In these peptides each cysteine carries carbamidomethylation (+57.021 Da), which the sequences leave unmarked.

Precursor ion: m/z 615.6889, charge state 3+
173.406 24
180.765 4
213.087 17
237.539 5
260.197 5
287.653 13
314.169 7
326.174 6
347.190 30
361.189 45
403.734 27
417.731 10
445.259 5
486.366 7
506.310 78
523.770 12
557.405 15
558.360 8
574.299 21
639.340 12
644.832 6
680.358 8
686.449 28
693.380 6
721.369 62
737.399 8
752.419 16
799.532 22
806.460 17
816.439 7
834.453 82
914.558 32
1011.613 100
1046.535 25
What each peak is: internal PD 213.087, y2 260.197, b5 2+ 287.653, internal LPD 326.174, b6 2+ 361.189, b7 2+ 417.731, b4 445.259, y4 486.366, y9 2+ 506.310, b9 2+ 523.770, y5 557.405, b5 574.299, internal PDIEAL 639.340, b11 2+ 644.832, b12 2+ 680.358, y6 686.449, b6 721.369, internal PLHEFL 737.399, y7 799.532, a7 806.460, b7-H2O 816.439, b7 834.453, y8 914.558, y9 1011.613, b9 1046.535
Match: PPLHEFLPDIEALLIK (confidence 0.99)
Mods: none
Precursor mass error: +0.1 ppm
Matched intensity: 84%
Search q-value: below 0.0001

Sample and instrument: Source organism: Ferrimicrobium acidiphilum DSM 19497. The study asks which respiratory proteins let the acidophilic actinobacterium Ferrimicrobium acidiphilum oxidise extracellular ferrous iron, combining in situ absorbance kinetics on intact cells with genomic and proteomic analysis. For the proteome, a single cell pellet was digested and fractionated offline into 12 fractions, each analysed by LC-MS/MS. Sample details: strain: DSM 19497; material: cells. Proteolysis was carried out with trypsin. How were the spectra acquired? On Orbitrap Fusion, using HCD.